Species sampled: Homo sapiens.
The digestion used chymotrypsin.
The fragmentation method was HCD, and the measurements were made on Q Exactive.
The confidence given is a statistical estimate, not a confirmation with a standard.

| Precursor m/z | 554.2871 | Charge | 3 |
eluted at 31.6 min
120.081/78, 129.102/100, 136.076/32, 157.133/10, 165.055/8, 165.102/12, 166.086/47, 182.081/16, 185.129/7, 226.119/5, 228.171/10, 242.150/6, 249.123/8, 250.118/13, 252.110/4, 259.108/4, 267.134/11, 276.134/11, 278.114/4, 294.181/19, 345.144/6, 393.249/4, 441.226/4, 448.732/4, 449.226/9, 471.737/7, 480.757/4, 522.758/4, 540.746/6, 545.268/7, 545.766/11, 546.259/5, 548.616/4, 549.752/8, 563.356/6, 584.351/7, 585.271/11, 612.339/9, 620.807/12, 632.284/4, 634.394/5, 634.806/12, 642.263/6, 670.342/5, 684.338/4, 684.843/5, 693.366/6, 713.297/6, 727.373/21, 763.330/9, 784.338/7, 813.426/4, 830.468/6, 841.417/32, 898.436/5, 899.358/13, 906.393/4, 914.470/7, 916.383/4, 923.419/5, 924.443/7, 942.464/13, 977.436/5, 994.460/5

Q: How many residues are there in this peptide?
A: The peptide is 15 residues long.

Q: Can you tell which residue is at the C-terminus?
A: Phenylalanine, symbol F.

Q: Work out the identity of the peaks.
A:
- 120.081: imm F
- 166.086: y(1)
- 242.150: internal AAV
- 259.108: b(2)-NH3
- 276.134: b(2)
- 294.181: y(2)
- 393.249: y(3)
- 540.746: b(10)-H2O++
- 548.616: precursor-NH3+++
- 549.752: b(10)++
- 563.356: y(5)
- 585.271: b(11)++
- 634.394: y(6)
- 634.806: b(12)++
- 642.263: b(5)
- 684.338: b(13)++
- 684.843: y(13)-NH3++
- 693.366: y(13)++
- 713.297: b(6)
- 784.338: b(7)
- 899.358: b(8)

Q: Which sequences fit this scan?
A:
  FQNHDAADKAAVVKF (prob. 99%)

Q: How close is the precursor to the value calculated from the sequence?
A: theoretical_mz=554.2862; error=+1.5 ppm.

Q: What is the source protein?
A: Heterogeneous nuclear ribonucleoprotein A0 (HNRNPA0, Q13151), residues 146 to 160.

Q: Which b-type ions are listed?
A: b2, b5, b6, b7, b8, b10, b11, b12 and b13.

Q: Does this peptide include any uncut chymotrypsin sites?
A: It contains 1, located after F1.